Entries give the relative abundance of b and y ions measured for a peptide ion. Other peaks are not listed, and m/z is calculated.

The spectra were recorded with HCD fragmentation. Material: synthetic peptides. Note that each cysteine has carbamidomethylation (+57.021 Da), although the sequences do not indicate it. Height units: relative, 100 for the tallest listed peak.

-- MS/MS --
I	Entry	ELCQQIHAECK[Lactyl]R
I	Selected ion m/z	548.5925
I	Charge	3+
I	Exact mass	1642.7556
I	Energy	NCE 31
{175.119, 100} = y1; {243.134, 65} = b2; {375.235, 30} = y2; {403.165, 4} = b3; {455.216, 4} = b7^2; {664.308, 5} = y4; {735.329, 10} = b11^2; {735.345, 10} = y5;
{772.366, 9} = b6; {985.488, 2} = y7

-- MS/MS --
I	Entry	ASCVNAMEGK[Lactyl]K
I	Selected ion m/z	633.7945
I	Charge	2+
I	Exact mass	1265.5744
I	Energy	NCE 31
{147.113, 72} = y1; {159.076, 24} = b2; {347.229, 8} = y2; {404.250, 40} = y3; {418.175, 2} = b4; {474.745, 1} = y8^2; {532.218, 2} = b5; {533.293, 44} = y4;
{664.333, 65} = y5; {735.371, 51} = y6; {849.413, 100} = y7; {920.360, 1} = b9; {948.482, 48} = y8

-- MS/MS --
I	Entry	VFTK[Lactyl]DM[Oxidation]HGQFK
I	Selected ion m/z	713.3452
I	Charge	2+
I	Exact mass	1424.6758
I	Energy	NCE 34
{147.113, 100} = y1; {247.144, 74} = b2; {294.181, 59} = y2; {422.240, 45} = y3; {479.261, 70} = y4; {616.320, 61} = y5; {663.811, 66} = y10^2; {1078.499, 68} = y8;
{1132.509, 52} = b9; {1179.546, 90} = y9

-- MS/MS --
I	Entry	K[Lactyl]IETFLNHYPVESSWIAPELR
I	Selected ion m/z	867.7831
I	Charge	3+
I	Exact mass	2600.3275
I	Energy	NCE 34
{175.119, 14} = y1; {288.203, 21} = y2; {314.207, 22} = b2; {443.250, 11} = b3; {514.298, 31} = y4; {528.280, 5} = b8^2; {544.298, 3} = b4; {585.336, 47} = y5;
{609.811, 5} = b9^2; {691.366, 4} = b5; {692.367, 2} = y12^2; {698.420, 42} = y6; {707.872, 3} = b11^2; {772.393, 3} = b12^2; {804.450, 3} = b6; {884.499, 19} = y7;
{918.493, 4} = b7; {971.531, 17} = y8; {1029.526, 2} = y17^2; {1055.552, 7} = b8; {1058.563, 25} = y9; {1080.050, 5} = y18^2; {1144.571, 12} = y19^2; {1187.605, 20} = y10;
{1218.615, 16} = b9; {1286.674, 8} = y11; {1383.727, 100} = y12; {1414.737, 3} = b11; {1546.790, 17} = y13; {1683.849, 5} = y14; {1797.892, 3} = y15

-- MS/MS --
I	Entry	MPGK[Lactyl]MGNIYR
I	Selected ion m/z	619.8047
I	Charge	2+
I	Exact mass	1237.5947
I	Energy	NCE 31
{175.119, 42} = y1; {229.101, 2} = b2; {286.122, 8} = b3; {309.143, 1} = b5^2; {338.182, 8} = y2; {451.266, 8} = y3; {477.247, 6} = y7^2; {486.238, 13} = b4;
{505.758, 4} = y8^2; {554.284, 100} = y9^2; {565.309, 4} = y4; {617.279, 4} = b5; {622.331, 31} = y5; {753.371, 41} = y6; {788.343, 4} = b7; {901.427, 4} = b8;
{953.487, 9} = y7; {1010.509, 48} = y8; {1107.562, 28} = y9

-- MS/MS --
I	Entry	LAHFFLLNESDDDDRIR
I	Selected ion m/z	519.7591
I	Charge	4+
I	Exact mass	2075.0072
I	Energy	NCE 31
{175.119, 65} = y1; {185.128, 5} = b2; {222.656, 20} = y3^2; {280.169, 31} = y4^2; {288.203, 16} = y2; {302.142, 2} = y7^3; {322.187, 12} = b3; {337.683, 32} = y5^2;
{395.196, 52} = y6^2; {452.710, 40} = y7^2; {469.256, 41} = b4; {478.771, 1} = b8^2; {496.226, 73} = y8^2; {559.331, 6} = y4; {560.747, 46} = y9^2; {616.324, 52} = b5;
{617.768, 100} = y10^2; {631.303, 4} = y15^3; {674.310, 21} = y11^2; {701.836, 6} = b12^2; {729.408, 52} = b6; {804.387, 3} = y13^2; {842.492, 11} = b7; {946.450, 1} = y15^2;
{1120.487, 1} = y9

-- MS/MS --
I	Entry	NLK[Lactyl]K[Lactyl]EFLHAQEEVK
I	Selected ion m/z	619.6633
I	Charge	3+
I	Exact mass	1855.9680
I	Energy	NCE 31
{147.113, 78} = y1; {228.134, 81} = b2; {246.181, 56} = y2; {352.185, 5} = y6^2; {375.224, 10} = y3; {420.714, 21} = y7^2; {428.250, 33} = b3; {504.266, 8} = y4;
{509.284, 1} = b7^2; {550.790, 11} = y9^2; {577.814, 1} = b8^2; {615.312, 23} = y10^2; {628.366, 2} = b4; {632.325, 14} = y5; {677.362, 4} = b10^2; {703.362, 33} = y6;
{715.370, 73} = y11^2; {757.409, 1} = b5; {815.428, 100} = y12^2; {840.421, 39} = y7; {855.938, 1} = b13^2; {871.970, 4} = y13^2; {904.477, 1} = b6; {953.505, 11} = y8;
{1100.573, 16} = y9; {1229.616, 14} = y10; {1429.732, 2} = y11